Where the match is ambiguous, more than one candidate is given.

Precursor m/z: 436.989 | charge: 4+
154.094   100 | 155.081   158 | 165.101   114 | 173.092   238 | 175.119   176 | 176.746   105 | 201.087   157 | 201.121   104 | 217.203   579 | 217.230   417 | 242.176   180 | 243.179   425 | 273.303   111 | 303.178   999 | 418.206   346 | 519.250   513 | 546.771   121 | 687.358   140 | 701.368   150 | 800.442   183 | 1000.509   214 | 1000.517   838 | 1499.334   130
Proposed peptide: AEIIHHLADLLTDQR (confident, 99%)
Formula: C76H125N23O24 | Calculated monoisotopic mass: 1743.9268 Da | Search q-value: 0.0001 | Source protein: Delta-1-pyrroline-5-carboxylate synthase (ALDH18A1, P54886) | Organism: Homo sapiens
Assignments: 303.178: y2 | 1000.517: b9 | 519.250: y4 | 418.206: y3 | 173.092: a2 | 175.119: y1 | 201.087: b2 | 701.368: b6

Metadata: Sample source (organism): Homo sapiens. The study tests a T2A self-cleaving peptide (Split) and a non-cleaving mutant (Link) so that the protein of interest serves in both the experimental and control TurboID proximity labeling setups with matched expression. It applies this design to identify interactors of the glucocorticoid receptor and the SARS-CoV-2 nucleocapsid and NSP7 proteins in doxycycline-inducible human cells. The enzyme used for digestion was trypsin. Spectrometer: Q Exactive HF. Multiply charged fragments may be listed at their singly charged m/z, since the data were charge-deconvoluted.